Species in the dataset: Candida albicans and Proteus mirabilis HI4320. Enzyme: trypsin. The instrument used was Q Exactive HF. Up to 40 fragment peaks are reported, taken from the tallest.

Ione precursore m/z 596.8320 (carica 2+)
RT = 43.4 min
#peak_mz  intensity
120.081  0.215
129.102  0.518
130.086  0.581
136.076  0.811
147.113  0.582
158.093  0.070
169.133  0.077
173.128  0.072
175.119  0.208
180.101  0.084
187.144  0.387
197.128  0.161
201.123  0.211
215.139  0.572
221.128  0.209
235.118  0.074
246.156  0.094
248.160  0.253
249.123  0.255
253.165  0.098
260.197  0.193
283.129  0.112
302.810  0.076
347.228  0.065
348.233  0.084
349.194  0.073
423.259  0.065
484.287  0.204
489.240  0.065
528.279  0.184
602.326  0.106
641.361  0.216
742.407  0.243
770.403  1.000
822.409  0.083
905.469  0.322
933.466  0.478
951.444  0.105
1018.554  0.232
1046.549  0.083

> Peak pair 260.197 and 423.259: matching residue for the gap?
The observed gap, 163.062, agrees with the residue mass of tyrosine (Y), 163.063.

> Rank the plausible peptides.
LREELEYLK - 99%

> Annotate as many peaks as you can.
129.10 [y1-H2O]; 130.09 [y1-NH3]; 136.08 [imm(Y)]; 147.11 [y1]; 253.17 [b2-NH3]; 260.20 [y2]; 423.26 [y3]; 528.28 [b4]; 641.36 [b5]; 742.41 [a6]; 770.40 [b6]; 905.47 [a7]; 933.47 [b7]; 1018.55 [a8]; 1046.55 [b8]